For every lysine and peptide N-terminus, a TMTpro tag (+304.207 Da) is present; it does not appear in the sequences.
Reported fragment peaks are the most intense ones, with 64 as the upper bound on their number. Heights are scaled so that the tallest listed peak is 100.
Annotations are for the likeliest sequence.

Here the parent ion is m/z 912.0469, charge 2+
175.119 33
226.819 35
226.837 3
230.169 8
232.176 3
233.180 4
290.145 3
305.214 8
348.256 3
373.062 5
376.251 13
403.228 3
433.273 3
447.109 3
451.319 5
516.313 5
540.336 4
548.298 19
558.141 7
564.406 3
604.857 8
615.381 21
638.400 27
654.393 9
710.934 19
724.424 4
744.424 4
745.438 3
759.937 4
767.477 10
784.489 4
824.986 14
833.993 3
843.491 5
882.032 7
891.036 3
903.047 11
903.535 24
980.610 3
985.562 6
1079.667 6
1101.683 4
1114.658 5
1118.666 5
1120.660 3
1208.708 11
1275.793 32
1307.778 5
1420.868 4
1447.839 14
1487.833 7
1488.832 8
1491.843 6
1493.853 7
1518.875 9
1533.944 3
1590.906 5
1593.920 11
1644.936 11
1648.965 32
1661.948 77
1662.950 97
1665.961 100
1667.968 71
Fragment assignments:
m/z 175.119: y1 +R
m/z 290.145: y2 +D
m/z 403.228: y3 +I
m/z 516.313: y4 +L
m/z 615.381: y5 +V
m/z 744.424: y6 +E
m/z 843.491: y7 +V
m/z 1275.793: y8 +K
m/z 638.400: y8++
m/z 1447.839: y10 +GD
m/z 724.424: y10++
m/z 376.251: b1 +A
m/z 433.273: b2 +G
m/z 548.298: b3 +D
m/z 1079.667: b5 +KV
m/z 540.336: b5++
m/z 1208.708: b6 +E
m/z 604.857: b6++
m/z 1307.778: b7 +V
m/z 654.393: b7++
m/z 1420.868: b8 +L
m/z 710.934: b8++
m/z 1533.944: b9 +I
m/z 767.477: b9++
m/z 1648.965: b10 +D
m/z 824.986: b10++
m/z 348.256: a1
m/z 903.047: precursor-H2O++
m/z 903.535: precursor-NH3++
m/z 305.214: tag ion
Peptide: AGDKVEVLIDR (very high)
Modifications: only the fixed ones | Chemical formula: C68[13C]14H141N17[15N]4O24 | Calculated mass: 1822.0809 Da | Share of listed intensity explained: 40% | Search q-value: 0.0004 | Organism: Bdellovibrio bacteriovorus | Precursor neutral mass: 1822.079 Da | Residues the ladder does not order: none

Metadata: organism=Bdellovibrio bacteriovorus HD100. Sample conditions: strain: HD100 and K-12 MG1655; material: cell pellet; genotype: wild type; medium: Ca/HEPES buffer. The peptides come from proteins digested with trypsin. Run on Orbitrap Fusion Lumos.